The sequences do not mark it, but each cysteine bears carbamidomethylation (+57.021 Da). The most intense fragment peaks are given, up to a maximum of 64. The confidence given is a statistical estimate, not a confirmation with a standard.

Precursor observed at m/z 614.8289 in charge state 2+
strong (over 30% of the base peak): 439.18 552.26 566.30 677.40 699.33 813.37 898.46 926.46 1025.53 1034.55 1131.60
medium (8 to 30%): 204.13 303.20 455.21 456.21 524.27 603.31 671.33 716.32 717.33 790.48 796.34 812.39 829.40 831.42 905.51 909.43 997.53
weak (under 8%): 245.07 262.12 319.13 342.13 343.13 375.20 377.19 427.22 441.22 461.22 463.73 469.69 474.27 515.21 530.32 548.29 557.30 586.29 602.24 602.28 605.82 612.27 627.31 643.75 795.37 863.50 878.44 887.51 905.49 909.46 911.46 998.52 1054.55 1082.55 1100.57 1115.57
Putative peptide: PPEDIFNLVGK
Assignment confidence: 0.99
PTMs: none; Calculated mass: 1227.6499 Da; Precursor mass error: -5.4 ppm; Intensity explained: 78%; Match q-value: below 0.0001; Protein match: N-acetylneuraminate-9-phosphate synthase (NANS, Q9NR45); Location: 323-333; Species: Homo sapiens
Identified fragments: [(204.13, "y2"), (303.20, "y3"), (342.13, "int(PED)"), (439.18, "b4"), (455.21, "int(PEDI)"), (474.27, "int(FNLV)"), (524.27, "a5"), (530.32, "y5"), (552.26, "b5"), (557.30, "y10-H2O²⁺"), (566.30, "y10²⁺"), (602.28, "int(PEDIF)"), (605.82, "precursor-H2O²⁺"), (671.33, "a6"), (677.40, "y6"), (699.33, "b6"), (716.32, "int(PEDIFN)"), (790.48, "y7"), (796.34, "b7-NH3"), (813.37, "b7"), (898.46, "a8"), (905.51, "y8"), (909.43, "b8-NH3"), (926.46, "b8"), (997.53, "a9"), (1025.53, "b9"), (1034.55, "y9"), (1054.55, "a10"), (1082.55, "b10"), (1131.60, "y10")]

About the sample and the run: The biological material was derived from Homo sapiens. Sample details: material: esophagogastric junction tissue. For digestion, trypsin was used. The measurements were made on autoflex.